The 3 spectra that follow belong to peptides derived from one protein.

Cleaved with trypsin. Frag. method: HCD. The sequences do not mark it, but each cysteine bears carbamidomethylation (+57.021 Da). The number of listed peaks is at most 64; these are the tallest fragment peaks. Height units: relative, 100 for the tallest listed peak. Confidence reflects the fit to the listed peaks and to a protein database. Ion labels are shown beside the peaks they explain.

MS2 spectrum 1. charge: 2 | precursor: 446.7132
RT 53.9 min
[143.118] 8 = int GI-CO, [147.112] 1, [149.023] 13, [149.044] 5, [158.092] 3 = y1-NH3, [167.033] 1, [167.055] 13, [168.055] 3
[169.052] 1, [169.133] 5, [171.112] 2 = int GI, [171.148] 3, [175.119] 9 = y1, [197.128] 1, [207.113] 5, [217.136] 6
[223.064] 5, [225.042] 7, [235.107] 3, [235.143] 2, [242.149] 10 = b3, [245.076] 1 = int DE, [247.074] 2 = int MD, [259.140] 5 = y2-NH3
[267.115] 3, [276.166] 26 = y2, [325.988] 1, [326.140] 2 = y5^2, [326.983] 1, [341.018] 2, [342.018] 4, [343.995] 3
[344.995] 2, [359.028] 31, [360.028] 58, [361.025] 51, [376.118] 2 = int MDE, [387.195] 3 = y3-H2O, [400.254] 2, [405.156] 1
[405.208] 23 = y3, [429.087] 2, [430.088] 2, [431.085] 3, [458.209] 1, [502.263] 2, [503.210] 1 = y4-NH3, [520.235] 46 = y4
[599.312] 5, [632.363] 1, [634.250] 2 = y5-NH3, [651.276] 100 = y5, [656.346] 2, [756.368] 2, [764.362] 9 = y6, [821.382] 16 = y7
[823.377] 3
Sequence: AGIMDETR [99%]

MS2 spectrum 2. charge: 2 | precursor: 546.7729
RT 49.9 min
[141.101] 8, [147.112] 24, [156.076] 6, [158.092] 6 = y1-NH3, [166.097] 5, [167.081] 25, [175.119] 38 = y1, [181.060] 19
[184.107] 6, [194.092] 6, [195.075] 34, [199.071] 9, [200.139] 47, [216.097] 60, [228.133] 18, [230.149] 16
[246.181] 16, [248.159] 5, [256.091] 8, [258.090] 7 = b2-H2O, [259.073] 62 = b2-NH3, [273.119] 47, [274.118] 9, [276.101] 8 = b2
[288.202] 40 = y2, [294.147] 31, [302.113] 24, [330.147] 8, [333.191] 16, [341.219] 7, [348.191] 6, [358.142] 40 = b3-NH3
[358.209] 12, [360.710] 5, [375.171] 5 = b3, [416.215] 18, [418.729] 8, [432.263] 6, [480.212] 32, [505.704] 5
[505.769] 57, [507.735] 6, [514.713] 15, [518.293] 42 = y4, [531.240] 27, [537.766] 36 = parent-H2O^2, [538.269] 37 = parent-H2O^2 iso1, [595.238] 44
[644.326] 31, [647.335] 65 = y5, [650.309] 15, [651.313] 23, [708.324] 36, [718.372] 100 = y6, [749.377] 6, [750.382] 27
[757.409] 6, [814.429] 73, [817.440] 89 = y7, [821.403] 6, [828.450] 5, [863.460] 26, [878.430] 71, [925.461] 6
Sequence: QM[+15.9949]VAETELR [99%]

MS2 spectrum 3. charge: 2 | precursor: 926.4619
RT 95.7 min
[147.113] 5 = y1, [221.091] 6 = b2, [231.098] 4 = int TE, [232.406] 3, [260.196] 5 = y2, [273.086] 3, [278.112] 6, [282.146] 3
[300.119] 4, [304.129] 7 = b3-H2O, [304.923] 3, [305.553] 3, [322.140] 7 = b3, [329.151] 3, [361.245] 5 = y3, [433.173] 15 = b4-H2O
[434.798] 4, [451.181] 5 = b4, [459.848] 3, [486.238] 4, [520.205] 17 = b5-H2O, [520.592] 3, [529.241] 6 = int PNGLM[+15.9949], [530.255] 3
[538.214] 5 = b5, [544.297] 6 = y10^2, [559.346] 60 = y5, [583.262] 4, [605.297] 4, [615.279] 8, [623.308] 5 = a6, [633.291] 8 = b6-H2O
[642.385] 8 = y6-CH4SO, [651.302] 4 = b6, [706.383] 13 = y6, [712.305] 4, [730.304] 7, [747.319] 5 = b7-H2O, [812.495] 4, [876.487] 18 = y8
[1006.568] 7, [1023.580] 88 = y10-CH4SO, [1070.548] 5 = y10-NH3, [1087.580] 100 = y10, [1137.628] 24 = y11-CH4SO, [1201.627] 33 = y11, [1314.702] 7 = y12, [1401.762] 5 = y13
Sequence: YGTESLNPNGLM[+15.9949]PTTLK [99%]

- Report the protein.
  Delta-aminolevulinic acid dehydratase (B9G79_02255, A0A1Z3N4R8, Bdellovibrio bacteriovorus).

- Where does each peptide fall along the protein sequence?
  QMVAETELR (18-26), YGTESLNPNGLMPTTLK (89-105), AGIMDETR (287-294).

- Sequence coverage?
  34 of 328 residues; coverage 10%.